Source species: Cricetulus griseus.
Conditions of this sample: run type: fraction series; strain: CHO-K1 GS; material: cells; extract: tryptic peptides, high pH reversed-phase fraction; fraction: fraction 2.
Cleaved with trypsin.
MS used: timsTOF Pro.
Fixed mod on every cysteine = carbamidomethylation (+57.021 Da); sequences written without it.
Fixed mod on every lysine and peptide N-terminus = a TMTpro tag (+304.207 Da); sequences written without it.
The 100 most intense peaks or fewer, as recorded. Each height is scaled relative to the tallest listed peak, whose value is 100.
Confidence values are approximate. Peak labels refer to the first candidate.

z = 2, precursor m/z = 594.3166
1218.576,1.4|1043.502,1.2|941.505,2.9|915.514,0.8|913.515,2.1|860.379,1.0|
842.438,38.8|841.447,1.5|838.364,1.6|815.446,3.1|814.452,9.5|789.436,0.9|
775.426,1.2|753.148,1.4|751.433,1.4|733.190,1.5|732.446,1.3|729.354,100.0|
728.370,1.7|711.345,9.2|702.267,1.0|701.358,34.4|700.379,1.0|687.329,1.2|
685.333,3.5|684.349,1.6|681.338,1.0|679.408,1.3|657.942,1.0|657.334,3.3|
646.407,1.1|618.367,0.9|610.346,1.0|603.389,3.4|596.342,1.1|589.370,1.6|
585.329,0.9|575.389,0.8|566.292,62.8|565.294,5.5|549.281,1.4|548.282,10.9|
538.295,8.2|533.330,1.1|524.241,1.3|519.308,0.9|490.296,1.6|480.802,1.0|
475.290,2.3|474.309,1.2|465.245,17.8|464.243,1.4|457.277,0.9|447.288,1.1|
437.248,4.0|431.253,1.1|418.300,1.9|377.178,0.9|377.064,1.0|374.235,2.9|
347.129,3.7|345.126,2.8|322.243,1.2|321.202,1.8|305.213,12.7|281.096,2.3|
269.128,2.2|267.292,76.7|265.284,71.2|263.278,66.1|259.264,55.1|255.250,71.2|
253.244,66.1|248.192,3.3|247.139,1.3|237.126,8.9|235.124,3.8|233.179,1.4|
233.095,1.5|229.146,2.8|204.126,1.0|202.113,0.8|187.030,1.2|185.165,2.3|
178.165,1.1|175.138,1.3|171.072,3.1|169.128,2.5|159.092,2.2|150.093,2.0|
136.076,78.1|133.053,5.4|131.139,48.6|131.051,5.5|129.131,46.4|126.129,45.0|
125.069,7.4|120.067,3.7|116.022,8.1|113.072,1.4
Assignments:
465.245: b1
566.292: b2
729.354: b3
842.438: b4
941.505: b5
548.282: b2-H2O
711.345: b3-H2O
437.248: a1
538.295: a2
701.358: a3
913.515: a5
136.076: immonium Y
305.213: intact tag
126.129: tag reporter
129.131: tag reporter
131.139: tag reporter
549.281: b2-H2O isotope
Peptide call: CTYLVLD, 85% or none of these, 15%
PTMs: only the fixed ones
Molecular formula: C47[13C]7H87N9[15N]2O16S
Theoretical neutral mass: 1186.6229 Da
Intensity explained: 48%
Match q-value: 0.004
Protein: RNA helicase (Ddx17, G3IJD1)
Position in protein: 240-246
Precursor neutral mass: 1186.619 Da
Specificity: one end was not made by the enzyme
Residues whose order the peaks leave open: L6-D7